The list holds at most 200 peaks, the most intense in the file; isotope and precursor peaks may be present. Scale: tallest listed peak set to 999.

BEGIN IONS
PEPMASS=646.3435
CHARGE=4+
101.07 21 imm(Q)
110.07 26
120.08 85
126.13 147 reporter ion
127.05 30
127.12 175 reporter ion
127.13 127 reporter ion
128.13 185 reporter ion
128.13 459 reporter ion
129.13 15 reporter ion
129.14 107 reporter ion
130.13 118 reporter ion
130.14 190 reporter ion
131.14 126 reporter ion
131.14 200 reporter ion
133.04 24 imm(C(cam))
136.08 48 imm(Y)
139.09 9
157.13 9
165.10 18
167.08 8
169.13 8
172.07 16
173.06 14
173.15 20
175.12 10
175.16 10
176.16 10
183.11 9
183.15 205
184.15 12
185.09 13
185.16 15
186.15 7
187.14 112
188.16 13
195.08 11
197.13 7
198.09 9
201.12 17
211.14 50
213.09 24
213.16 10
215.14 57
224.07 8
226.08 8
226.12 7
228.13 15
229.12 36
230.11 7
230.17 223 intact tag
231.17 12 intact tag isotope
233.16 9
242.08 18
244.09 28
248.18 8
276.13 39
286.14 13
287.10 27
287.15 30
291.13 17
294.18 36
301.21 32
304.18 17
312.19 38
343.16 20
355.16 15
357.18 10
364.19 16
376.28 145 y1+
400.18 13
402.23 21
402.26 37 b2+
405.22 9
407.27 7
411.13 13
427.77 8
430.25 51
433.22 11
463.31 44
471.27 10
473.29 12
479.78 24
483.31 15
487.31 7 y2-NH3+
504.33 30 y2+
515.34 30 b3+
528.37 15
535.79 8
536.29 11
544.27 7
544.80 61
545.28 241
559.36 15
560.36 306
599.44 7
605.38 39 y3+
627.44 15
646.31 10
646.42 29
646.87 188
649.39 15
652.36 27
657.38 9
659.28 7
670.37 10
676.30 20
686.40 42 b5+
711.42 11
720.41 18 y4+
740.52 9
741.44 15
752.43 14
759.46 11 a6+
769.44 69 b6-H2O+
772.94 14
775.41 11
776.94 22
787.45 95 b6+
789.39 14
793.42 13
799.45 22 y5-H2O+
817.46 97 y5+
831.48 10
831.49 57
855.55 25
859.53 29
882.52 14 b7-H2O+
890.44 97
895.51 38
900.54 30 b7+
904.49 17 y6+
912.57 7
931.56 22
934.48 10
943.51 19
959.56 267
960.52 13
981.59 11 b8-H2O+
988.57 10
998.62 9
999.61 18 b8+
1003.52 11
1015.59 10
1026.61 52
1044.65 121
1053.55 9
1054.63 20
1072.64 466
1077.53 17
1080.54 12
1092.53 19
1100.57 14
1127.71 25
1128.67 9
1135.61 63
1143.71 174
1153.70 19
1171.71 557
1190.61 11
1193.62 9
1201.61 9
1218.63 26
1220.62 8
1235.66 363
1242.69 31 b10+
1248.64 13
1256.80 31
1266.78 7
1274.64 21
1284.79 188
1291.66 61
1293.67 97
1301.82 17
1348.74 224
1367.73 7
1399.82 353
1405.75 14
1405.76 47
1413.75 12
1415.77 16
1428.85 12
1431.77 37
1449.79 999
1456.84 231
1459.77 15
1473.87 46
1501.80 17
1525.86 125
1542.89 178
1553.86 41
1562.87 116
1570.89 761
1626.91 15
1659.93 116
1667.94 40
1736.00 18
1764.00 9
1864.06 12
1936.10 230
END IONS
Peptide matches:
1) [+229.1629]-TAIGNTLVQDIC[+57.0215]YSPDTQK[+229.1629] [0.90]
Mods: a TMT 6/10/11-plex tag on the N-terminus, carbamidomethylation on C12 and a TMT 6/10/11-plex tag on K19 | Calculated mass: 2581.3463 Da | Error: -0.6 ppm | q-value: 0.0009 | Observed mass: 2581.345 Da

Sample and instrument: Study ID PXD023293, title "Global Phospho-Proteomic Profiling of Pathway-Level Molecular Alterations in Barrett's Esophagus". Taxon: Homo sapiens. Conditions of this sample: material: esophageal biopsy; multiplexed: Barrett's esophagus, paired adjacent normal and non-Barrett's control biopsies. Digestion was done with trypsin. Note that the instrument was Q Exactive HF-X. These are deconvoluted peaks, so an ion of higher charge, the precursor included, can appear at its 1+ m/z.